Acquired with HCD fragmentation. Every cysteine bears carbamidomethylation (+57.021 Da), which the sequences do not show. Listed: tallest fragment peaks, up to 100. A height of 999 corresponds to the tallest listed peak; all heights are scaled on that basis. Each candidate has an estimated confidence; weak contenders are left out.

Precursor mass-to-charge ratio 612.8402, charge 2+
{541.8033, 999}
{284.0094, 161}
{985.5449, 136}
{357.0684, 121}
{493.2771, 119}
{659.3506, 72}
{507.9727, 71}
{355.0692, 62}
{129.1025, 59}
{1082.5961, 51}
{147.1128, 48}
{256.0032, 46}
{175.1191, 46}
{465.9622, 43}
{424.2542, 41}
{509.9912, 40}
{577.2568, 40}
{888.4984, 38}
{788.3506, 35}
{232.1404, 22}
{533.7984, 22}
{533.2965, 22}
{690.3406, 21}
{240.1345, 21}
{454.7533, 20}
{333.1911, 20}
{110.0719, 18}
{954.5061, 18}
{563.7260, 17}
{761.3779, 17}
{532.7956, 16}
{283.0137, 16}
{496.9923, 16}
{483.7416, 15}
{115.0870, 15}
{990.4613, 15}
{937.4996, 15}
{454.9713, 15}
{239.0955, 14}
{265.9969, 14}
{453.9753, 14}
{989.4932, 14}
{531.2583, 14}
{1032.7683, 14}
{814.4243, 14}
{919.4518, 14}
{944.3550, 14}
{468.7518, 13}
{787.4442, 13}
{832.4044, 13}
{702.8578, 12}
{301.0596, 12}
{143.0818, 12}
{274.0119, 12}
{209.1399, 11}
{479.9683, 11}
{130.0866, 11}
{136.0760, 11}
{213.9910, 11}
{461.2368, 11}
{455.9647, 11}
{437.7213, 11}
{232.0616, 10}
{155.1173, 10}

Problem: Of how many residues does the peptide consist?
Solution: Residues: 11.

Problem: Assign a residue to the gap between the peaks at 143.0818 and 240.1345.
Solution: The spacing of 97.0527 matches proline (P), whose residue mass is 97.0528.

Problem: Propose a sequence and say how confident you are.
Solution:
#1 AAPPTKPTQWK - 0.99

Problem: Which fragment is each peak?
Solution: a2 at 115.09 | y1-H2O at 129.10 | y1-NH3 at 130.09 | b2 at 143.08 | y1 at 147.11 | b3 at 240.13 | y2 at 333.19 | internal PPTK at 424.25 | y8++ at 493.28 | y9-H2O++ at 532.80 | y9-NH3++ at 533.30 | y9-NH3++ iso1 at 533.80 | y9++ at 541.80 | y5 at 659.35 | y6 at 787.44 | y7 at 888.50 | y8 at 985.54 | y9 at 1082.60

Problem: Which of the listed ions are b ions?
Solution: b2 and b3.